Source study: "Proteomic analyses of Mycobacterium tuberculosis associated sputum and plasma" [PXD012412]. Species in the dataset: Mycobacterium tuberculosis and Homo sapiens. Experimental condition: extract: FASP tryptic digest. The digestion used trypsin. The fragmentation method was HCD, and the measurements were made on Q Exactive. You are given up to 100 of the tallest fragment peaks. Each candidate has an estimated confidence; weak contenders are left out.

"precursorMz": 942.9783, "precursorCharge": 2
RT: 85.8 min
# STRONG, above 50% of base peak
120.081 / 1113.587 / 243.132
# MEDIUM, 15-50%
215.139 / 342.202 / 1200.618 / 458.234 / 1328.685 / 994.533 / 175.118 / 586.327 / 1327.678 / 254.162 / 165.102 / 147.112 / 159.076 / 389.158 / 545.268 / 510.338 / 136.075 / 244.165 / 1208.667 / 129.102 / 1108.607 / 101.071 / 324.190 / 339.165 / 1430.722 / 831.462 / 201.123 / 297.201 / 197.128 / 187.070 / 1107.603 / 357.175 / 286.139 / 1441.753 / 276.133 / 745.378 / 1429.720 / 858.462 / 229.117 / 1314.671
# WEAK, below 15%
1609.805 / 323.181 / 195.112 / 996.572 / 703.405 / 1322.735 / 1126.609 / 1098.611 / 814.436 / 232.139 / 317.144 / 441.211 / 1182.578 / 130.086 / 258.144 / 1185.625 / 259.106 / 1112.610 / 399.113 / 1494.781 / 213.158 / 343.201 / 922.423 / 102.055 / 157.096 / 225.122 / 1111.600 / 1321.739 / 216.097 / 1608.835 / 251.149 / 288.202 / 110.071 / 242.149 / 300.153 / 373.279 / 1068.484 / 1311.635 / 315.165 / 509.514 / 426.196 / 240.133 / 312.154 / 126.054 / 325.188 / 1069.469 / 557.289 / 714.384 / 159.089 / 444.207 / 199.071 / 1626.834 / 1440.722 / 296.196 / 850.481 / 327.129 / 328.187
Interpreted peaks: nothing assigned
Candidate: none found
Observed mass: 1883.942 Da